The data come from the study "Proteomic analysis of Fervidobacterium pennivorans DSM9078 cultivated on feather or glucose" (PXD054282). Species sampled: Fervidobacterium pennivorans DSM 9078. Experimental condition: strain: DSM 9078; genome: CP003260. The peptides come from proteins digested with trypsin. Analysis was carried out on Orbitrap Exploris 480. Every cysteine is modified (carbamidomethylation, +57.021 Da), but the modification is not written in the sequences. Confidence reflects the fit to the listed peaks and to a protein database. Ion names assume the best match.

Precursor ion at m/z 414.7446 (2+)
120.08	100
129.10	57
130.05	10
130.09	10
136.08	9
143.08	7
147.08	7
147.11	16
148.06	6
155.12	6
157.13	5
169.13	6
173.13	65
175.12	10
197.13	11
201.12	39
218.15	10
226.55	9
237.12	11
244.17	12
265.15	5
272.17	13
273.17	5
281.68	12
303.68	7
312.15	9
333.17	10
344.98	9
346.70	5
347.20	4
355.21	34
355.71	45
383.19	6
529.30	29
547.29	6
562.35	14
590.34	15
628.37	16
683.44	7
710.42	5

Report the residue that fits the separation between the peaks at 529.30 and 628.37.
Peak-to-peak difference 99.07; matches valine (V), residue mass 99.07.

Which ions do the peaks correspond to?
ion	m/z
y1	147.11
y2	218.15
y5	529.30
y5²⁺	265.15
y6	628.37
b2	201.12
y1-H2O	129.10
y1-NH3	130.09
a2	173.13
int. VP-CO	169.13
int. VP	197.13
int. PVD	312.15
int. PVDA	383.19

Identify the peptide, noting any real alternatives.
TVVPVDAK (prob. 0.99)